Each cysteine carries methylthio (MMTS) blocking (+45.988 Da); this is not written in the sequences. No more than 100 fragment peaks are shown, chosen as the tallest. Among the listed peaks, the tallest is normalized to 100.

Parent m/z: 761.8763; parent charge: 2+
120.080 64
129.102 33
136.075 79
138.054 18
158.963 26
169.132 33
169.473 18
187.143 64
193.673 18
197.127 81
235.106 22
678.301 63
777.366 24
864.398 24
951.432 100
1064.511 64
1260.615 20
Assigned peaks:
678.30: y6
777.37: y7 +V
864.40: y8 +S
951.43: y9 +S
1064.51: y10 +I
235.11: a2
169.13: internal PV-CO
197.13: internal PV
120.08: imm(F)
First choice: DFPVISSVLSPCGR (confidence 0.90)
PTMs: only the fixed ones | Formula: C66H107N17O20S2 | Bond coverage: 5 of 13 | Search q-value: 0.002 | Protein's organism: Saccharomyces cerevisiae | Order not fixed by the main ion series: D1-V4, L9-R14

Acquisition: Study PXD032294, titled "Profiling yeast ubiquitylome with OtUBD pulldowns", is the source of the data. In terms of species, the sample is from Saccharomyces cerevisiae. Conditions of this sample: material: whole cell lysate, affinity pulldown eluate; medium: YPD; time: mid-exponential phase. Digestion was done with trypsin. Data acquired on Q Exactive.